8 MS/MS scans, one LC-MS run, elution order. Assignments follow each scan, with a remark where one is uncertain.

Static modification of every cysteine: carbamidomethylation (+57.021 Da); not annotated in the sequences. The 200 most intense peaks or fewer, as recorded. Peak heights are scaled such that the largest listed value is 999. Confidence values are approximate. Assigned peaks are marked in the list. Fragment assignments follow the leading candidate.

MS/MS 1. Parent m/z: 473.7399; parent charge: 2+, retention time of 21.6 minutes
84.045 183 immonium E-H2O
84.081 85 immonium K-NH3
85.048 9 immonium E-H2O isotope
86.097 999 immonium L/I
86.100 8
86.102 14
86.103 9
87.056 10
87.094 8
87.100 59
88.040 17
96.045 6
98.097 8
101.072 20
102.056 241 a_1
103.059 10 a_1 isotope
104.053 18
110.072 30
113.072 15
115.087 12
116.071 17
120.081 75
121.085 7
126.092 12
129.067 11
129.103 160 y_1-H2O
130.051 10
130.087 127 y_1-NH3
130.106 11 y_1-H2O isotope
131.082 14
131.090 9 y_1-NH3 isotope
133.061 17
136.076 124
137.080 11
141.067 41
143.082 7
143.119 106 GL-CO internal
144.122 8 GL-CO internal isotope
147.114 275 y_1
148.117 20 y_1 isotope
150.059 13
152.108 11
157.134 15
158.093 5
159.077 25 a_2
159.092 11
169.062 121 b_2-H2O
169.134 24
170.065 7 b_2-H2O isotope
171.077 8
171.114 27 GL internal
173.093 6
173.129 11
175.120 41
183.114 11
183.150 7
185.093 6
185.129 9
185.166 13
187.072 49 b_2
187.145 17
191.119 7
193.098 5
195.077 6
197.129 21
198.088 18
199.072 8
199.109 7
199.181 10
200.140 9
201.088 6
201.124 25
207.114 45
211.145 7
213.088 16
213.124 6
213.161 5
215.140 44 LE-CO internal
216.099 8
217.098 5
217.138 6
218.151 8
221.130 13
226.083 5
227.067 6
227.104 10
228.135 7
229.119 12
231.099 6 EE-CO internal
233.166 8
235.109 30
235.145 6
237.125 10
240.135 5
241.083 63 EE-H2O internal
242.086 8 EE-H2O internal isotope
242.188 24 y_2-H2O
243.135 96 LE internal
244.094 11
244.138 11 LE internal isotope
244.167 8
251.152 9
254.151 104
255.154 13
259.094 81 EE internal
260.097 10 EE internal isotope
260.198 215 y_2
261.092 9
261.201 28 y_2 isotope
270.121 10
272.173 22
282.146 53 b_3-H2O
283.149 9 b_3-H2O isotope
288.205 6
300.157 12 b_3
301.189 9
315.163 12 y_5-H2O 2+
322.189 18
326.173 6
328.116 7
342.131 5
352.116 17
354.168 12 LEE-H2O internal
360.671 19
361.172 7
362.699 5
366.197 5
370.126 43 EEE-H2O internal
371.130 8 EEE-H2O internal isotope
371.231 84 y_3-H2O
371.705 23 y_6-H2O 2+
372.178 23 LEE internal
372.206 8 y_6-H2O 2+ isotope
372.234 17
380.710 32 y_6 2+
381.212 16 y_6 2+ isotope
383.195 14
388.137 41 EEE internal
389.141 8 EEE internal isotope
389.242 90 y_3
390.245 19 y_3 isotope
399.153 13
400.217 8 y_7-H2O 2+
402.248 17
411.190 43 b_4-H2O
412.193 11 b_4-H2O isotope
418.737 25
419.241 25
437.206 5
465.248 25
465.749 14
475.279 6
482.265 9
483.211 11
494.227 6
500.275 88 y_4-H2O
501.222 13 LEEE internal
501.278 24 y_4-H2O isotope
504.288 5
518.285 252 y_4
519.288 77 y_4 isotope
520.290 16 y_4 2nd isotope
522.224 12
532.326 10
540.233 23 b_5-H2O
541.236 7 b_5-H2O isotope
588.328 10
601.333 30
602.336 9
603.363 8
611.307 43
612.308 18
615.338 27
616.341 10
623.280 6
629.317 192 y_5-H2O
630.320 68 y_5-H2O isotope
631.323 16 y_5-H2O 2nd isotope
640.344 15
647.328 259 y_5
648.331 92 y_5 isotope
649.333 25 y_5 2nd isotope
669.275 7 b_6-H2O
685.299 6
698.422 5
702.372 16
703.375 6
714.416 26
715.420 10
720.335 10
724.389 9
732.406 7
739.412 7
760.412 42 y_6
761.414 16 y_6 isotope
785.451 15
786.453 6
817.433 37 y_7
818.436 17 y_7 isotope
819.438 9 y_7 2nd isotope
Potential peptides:
1. EGLEEELK, confident, 98%
Formula: C40H67N9O17
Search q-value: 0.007

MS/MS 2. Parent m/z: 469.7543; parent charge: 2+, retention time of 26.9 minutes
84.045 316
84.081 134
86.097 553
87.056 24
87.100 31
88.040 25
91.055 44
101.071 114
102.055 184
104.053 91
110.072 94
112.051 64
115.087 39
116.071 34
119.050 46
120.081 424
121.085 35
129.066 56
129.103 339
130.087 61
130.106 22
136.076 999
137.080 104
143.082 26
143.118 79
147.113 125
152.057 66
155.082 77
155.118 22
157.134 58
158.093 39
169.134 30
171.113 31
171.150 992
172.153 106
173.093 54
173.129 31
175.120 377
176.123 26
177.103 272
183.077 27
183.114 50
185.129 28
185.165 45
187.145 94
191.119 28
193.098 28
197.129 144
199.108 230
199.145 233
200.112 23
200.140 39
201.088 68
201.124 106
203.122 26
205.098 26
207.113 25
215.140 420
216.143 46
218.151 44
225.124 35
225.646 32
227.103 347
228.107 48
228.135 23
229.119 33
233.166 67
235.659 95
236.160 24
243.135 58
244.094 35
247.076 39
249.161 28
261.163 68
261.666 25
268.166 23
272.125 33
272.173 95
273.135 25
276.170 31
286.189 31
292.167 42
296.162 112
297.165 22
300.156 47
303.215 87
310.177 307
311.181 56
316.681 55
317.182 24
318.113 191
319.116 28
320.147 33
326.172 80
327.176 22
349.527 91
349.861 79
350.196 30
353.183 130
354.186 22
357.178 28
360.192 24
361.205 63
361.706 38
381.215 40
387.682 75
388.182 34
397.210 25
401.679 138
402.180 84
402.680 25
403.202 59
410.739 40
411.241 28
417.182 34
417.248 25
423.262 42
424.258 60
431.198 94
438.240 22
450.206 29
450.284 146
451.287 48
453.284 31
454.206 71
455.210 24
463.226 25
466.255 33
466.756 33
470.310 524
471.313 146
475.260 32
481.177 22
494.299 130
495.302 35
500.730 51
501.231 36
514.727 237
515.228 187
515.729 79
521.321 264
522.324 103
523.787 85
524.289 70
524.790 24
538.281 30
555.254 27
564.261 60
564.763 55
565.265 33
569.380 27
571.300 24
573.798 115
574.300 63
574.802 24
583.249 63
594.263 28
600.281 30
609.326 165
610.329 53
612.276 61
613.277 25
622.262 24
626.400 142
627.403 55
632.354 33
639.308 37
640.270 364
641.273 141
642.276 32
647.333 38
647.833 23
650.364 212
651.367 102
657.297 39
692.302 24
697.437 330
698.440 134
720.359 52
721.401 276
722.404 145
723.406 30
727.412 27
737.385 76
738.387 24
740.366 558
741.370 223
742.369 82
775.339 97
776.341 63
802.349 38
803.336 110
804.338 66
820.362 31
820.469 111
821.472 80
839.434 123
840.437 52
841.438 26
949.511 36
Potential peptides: no peptide assigned

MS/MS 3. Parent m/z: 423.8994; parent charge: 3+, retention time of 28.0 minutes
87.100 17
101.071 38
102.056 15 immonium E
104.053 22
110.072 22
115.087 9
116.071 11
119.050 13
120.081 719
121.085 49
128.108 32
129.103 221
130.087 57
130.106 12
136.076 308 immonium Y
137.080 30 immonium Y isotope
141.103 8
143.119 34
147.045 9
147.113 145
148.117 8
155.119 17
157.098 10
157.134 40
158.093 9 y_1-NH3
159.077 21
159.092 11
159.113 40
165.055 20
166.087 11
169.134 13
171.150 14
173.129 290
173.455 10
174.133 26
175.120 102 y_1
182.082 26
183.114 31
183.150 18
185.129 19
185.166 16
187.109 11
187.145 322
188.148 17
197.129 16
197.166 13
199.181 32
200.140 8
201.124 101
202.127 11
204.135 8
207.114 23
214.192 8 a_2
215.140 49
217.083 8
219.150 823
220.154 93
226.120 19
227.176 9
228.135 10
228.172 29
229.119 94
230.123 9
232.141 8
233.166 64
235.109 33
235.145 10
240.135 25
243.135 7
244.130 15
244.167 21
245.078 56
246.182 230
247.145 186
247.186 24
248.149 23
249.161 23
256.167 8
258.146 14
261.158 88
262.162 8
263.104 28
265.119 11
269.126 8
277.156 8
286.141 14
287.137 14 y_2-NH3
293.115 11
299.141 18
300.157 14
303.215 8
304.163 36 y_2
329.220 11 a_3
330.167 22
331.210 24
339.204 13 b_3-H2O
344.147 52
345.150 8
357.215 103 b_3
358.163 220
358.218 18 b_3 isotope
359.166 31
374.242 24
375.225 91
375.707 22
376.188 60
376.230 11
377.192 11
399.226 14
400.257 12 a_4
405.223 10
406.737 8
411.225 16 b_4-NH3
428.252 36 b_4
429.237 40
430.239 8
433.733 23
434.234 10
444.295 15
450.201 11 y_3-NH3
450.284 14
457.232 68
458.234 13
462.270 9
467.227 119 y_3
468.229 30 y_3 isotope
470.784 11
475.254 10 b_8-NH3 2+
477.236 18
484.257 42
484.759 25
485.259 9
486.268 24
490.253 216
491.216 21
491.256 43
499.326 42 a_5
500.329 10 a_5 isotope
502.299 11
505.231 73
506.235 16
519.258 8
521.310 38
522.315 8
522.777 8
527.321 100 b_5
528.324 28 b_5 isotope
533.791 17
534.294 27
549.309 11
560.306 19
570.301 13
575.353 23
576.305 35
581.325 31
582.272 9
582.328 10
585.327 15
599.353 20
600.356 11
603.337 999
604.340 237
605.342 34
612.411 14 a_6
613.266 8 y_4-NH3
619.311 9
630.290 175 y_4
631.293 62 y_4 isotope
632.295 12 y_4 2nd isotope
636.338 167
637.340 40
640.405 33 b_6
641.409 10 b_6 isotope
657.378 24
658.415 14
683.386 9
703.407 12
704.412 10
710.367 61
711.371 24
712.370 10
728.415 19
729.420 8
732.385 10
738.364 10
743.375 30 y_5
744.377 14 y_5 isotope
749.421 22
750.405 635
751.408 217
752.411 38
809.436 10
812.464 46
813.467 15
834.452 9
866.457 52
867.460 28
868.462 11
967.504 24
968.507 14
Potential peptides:
1. KLDAVIYYER, fairly confident, 90%
Formula: C59H92N14O17
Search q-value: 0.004

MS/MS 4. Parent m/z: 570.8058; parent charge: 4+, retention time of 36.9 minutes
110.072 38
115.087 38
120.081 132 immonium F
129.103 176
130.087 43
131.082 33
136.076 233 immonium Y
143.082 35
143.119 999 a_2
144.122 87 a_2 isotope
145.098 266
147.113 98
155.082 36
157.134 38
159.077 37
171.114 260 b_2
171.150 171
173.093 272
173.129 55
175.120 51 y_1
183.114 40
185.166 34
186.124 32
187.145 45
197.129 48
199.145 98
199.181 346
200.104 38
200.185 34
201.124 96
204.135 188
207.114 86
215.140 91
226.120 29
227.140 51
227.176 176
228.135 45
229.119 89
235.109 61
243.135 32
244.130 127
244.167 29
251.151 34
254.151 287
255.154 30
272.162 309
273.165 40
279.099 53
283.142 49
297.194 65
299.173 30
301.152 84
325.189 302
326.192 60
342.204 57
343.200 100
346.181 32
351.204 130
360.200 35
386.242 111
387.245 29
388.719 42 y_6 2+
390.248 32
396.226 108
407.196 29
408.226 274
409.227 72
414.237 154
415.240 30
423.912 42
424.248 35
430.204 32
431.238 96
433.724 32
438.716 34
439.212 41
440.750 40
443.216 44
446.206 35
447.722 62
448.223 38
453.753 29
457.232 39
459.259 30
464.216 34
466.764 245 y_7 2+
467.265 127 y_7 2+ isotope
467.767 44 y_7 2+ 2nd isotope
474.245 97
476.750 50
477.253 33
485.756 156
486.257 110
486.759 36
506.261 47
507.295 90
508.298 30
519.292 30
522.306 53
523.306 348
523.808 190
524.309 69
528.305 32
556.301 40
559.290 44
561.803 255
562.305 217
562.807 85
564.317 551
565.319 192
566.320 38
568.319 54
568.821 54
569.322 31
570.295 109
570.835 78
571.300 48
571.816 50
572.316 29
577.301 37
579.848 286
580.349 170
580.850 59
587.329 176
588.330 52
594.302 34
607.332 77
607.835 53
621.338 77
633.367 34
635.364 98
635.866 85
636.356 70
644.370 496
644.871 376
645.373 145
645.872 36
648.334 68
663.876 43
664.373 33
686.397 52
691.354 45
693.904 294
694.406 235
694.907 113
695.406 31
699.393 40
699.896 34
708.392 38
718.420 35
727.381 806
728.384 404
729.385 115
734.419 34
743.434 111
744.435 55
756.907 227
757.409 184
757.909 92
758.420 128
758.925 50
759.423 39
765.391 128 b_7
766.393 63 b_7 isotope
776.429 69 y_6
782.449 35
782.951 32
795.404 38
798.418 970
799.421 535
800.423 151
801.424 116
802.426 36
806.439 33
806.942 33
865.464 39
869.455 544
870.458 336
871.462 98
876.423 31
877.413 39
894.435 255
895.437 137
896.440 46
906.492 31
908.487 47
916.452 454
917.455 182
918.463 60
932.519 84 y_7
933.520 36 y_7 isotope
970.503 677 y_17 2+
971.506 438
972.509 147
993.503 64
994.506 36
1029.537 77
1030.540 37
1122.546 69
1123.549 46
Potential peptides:
1. VALGNYFTGPGSIARSWRTAR, doubtful, 35%

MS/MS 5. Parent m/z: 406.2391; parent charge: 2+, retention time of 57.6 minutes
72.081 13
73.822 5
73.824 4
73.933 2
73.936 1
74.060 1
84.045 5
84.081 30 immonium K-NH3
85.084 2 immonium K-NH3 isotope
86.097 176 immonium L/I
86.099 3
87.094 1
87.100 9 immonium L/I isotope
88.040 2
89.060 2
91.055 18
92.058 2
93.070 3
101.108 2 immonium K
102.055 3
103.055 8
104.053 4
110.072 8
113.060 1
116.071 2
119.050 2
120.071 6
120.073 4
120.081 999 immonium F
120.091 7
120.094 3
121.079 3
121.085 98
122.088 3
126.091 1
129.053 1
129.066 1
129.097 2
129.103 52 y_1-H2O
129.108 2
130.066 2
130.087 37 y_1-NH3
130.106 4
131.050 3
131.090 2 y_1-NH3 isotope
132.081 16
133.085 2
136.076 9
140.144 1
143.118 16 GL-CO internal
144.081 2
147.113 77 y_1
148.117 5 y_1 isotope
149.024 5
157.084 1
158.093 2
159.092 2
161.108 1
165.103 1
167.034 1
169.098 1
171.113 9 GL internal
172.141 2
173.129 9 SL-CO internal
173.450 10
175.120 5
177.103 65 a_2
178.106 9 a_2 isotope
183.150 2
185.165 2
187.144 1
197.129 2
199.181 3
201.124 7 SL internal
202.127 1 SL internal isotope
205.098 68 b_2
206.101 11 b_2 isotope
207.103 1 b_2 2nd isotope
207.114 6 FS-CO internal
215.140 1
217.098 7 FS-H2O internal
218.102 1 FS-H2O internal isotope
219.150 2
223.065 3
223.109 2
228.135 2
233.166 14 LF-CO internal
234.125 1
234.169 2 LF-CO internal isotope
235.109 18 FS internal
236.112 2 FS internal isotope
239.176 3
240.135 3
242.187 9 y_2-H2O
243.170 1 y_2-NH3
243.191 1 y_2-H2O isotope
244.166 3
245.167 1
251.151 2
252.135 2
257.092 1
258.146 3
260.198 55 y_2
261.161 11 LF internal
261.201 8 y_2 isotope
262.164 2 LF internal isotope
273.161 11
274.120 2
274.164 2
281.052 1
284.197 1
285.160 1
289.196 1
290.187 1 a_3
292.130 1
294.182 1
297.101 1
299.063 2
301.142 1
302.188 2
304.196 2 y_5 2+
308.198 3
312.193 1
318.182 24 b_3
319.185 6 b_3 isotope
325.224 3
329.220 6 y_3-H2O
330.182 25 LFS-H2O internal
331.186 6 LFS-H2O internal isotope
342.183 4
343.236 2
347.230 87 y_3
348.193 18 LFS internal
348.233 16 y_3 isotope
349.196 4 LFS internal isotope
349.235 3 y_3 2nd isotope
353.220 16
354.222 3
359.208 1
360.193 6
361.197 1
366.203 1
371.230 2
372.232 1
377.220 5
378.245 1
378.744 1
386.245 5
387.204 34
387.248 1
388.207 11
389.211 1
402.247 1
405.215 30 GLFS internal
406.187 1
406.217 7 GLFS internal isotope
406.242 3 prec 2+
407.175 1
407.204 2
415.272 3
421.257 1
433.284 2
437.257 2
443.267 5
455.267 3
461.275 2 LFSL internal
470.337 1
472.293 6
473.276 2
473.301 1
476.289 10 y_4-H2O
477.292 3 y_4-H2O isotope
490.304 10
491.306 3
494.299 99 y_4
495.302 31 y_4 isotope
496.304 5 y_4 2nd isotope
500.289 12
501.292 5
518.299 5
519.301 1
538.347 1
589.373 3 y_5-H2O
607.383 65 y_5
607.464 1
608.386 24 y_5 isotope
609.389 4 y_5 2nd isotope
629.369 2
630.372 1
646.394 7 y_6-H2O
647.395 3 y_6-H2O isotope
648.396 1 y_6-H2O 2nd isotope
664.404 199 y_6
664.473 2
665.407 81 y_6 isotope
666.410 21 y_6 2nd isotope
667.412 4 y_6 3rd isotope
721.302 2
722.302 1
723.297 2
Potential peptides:
1. FGLFSLK, fairly confident, 90%
Formula: C41H62N8O9
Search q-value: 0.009

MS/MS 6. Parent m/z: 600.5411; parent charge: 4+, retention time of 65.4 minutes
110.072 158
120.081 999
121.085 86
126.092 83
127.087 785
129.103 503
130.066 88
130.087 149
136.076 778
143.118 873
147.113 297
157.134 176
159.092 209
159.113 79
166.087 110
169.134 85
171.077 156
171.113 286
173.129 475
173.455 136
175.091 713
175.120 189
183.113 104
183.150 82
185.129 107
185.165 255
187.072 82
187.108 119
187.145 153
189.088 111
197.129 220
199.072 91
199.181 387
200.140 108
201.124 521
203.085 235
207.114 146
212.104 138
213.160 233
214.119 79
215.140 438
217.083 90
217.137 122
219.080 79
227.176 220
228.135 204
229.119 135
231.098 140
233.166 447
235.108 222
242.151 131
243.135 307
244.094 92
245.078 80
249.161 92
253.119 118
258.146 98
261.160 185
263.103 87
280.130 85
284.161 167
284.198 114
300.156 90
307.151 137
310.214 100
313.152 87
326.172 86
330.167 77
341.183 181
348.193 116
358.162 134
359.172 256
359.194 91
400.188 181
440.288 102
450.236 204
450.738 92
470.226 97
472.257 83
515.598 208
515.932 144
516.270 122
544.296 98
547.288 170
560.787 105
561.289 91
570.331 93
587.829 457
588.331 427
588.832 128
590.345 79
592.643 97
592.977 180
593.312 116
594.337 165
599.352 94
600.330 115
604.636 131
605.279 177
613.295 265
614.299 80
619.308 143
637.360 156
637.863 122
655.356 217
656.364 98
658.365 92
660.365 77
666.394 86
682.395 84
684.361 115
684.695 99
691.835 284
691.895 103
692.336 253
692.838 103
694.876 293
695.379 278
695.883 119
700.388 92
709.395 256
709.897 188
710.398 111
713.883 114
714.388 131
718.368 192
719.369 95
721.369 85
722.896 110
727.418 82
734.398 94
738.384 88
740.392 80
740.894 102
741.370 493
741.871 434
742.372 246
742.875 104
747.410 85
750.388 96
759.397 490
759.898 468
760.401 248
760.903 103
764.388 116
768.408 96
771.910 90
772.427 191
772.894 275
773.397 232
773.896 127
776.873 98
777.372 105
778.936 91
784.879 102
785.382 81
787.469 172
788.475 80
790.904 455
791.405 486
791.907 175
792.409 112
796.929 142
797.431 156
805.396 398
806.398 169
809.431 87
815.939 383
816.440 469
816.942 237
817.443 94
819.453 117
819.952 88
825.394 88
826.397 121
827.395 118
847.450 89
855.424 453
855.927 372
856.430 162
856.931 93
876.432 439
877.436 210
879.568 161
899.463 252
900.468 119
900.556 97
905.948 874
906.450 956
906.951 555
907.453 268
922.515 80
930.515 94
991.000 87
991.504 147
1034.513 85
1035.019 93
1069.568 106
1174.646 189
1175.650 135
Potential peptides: not identified

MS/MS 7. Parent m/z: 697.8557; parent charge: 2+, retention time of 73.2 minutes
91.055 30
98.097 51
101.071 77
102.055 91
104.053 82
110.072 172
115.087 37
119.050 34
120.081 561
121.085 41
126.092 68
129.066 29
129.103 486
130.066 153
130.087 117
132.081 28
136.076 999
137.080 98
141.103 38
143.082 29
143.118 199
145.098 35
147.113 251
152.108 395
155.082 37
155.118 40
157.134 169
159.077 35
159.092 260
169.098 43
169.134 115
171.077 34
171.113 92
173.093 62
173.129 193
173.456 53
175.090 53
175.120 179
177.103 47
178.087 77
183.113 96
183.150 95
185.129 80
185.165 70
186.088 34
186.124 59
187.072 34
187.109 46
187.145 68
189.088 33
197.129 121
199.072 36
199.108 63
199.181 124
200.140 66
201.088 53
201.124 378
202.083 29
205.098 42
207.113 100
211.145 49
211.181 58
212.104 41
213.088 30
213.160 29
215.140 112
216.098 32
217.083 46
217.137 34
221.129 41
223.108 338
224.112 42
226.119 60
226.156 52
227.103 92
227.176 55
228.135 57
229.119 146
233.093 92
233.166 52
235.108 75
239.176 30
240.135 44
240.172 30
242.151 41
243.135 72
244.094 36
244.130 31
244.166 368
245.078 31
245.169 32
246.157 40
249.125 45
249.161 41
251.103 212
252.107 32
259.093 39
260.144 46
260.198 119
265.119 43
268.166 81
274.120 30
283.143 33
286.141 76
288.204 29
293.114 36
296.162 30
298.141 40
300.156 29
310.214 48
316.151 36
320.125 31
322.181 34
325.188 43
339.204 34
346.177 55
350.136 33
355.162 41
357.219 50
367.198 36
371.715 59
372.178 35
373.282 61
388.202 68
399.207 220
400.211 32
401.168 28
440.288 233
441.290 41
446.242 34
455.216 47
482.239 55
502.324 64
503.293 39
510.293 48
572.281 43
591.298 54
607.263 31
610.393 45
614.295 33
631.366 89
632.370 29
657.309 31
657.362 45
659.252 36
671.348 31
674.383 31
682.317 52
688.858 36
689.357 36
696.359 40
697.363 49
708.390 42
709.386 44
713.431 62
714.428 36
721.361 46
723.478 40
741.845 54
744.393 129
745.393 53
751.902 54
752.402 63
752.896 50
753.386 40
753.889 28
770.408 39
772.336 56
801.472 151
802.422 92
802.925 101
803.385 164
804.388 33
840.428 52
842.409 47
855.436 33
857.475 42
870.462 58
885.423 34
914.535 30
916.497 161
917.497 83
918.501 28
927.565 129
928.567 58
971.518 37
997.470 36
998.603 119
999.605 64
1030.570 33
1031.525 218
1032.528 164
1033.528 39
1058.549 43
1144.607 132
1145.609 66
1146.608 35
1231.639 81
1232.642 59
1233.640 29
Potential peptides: unassigned

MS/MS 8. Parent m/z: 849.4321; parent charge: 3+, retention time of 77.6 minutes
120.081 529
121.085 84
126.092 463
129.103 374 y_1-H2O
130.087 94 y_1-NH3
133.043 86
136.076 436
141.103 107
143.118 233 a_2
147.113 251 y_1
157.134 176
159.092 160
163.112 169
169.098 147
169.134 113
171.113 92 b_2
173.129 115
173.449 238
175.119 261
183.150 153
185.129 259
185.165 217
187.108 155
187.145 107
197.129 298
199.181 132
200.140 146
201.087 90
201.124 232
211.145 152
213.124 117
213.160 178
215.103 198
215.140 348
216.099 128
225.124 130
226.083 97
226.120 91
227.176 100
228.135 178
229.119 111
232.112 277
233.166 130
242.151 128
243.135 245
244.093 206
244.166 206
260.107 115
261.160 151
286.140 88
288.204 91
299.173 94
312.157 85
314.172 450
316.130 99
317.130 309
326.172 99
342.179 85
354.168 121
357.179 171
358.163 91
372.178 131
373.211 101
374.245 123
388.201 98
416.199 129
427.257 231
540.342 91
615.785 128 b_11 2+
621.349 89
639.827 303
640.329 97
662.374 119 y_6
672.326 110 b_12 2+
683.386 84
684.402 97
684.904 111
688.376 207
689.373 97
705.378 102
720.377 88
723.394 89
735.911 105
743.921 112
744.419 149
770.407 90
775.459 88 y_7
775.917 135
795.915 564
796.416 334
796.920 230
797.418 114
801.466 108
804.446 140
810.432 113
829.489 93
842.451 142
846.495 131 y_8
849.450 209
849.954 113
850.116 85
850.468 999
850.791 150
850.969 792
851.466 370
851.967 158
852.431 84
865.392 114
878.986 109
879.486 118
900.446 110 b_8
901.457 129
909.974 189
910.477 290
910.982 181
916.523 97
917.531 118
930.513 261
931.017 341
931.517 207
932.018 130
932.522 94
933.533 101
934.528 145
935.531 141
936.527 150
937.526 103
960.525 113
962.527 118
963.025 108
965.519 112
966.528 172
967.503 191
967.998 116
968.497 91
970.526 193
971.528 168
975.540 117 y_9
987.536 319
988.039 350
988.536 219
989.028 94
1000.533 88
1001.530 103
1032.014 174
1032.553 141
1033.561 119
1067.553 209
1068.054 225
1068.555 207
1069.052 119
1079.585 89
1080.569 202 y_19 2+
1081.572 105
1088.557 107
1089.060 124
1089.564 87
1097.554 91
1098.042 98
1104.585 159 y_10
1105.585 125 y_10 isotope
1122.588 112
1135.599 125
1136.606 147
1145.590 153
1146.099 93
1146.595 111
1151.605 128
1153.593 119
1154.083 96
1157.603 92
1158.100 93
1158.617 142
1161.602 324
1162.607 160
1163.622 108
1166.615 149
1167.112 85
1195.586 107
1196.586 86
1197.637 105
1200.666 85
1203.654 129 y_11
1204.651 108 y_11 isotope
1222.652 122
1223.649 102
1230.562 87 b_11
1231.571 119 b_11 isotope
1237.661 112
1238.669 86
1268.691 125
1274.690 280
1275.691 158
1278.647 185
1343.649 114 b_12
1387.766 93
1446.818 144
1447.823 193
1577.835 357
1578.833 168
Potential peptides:
1. GIESDRELSQDIVEEALTEALTK, fairly confident, 90%
Formula: C107H180N28O43
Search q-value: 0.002

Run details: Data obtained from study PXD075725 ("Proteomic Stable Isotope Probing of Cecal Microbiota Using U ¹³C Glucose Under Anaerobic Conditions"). Conditions of this sample: organism: mouse cecal microbiota; treatment: 100% U-13C glucose labelling; medium: deoxygenated M9 medium with 0.3 g/L sodium thioglycolate; setting: anaerobic incubation. The peptides result from digestion with trypsin. Instrument = Orbitrap Fusion Lumos; fragmentation = HCD.